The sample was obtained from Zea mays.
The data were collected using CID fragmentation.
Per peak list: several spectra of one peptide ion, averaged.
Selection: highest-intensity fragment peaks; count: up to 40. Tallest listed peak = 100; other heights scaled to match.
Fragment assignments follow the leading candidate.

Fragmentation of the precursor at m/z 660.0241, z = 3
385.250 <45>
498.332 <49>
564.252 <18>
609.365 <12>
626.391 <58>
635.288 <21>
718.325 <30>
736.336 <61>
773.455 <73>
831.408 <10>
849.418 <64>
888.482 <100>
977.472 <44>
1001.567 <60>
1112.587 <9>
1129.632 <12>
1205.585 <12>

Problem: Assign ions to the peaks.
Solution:
385.25  y3
498.33  y4
626.39  y5
773.46  y6
888.48  y7
1001.57  y8
1129.63  y9
564.25  b4
635.29  b5
736.34  b6
849.42  b7
977.47  b8
1205.59  b10
609.37  y5-NH3
1112.59  y9-NH3
718.33  b6-H2O
831.41  b7-H2O

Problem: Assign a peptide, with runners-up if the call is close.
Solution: {"KFQC(cam)ATLQLDFQLPIR": "99%"}